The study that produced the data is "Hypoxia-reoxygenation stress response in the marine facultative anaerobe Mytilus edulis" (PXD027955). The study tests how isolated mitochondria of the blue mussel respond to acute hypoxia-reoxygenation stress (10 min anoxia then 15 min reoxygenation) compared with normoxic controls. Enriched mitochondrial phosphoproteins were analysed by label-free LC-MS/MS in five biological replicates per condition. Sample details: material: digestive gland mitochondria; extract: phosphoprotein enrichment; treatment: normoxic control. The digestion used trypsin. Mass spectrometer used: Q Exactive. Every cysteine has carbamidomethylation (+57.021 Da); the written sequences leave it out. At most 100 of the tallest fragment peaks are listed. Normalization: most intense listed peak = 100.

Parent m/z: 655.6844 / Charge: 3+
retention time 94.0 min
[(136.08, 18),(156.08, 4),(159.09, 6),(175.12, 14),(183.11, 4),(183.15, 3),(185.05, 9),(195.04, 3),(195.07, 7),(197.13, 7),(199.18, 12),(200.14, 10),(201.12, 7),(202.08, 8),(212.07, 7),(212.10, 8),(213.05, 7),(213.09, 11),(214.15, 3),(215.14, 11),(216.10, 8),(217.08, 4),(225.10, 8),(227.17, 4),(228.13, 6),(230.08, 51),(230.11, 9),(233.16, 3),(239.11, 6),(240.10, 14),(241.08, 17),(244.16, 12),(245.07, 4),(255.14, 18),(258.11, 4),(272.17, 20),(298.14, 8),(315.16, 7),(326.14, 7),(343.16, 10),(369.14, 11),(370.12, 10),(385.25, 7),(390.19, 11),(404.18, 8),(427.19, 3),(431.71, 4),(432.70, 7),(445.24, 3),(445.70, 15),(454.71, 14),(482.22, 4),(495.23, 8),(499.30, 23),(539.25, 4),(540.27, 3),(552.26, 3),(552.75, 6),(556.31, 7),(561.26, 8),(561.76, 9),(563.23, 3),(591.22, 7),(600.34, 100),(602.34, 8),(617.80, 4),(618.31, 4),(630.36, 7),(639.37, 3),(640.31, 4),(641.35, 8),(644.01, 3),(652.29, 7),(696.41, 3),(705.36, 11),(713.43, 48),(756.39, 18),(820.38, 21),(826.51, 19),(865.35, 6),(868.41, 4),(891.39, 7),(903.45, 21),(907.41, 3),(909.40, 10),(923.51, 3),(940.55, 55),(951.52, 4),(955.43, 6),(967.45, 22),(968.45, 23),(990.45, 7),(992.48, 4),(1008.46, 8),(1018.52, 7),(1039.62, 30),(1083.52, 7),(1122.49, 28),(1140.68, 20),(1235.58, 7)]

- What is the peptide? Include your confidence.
  QEELTSHTVNLLTNIPR
Est. probability: 99%

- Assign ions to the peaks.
  y1 175.12; y2 272.17; y3 385.25; y4 499.30; y5 600.34; y6 713.43; y7 826.51; y8 940.55; y9 1039.62; y10 1140.68; y11 2+ 639.37; b2 258.11; y2-NH3 255.14; y6-NH3 696.41; y11-H2O 2+ 630.36; b2-H2O 240.10; b2-NH3 241.08; b3-H2O 369.14; b3-NH3 370.12; b4-H2O 482.22; b7-H2O 2+ 404.18; b8-NH3 909.40; b8-H2O 2+ 454.71; b9-NH3 1008.46; b10-NH3 1122.49; b10-H2O 2+ 561.26; b10-NH3 2+ 561.76; b11-NH3 1235.58; b11-H2O 2+ 617.80; a2 230.11; int. TV-H2O 183.11; int. LT-H2O 197.13; int. LL-CO 199.18; int. NL-CO 200.14; int. TV 201.12; int. LT 215.14; int. TN 216.10; int. SH 225.10; int. LL 227.17; int. NL 228.13; int. HT 239.11; int. TVN 315.16; int. TSHT 427.19; b11-H2O 2+ 13C 618.31

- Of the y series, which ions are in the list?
  y1, y2, y3, y4, y5, y6, y7, y8, y9, y10 and y11.

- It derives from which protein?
  Synembryn-A (MEDL_45768, A0A8S3TNJ0), residues 275 to 291.

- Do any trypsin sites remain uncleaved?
  Zero.

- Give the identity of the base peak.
  The peak at m/z 600.34 is y5: the last 5 residues (TNIPR), charge 1+.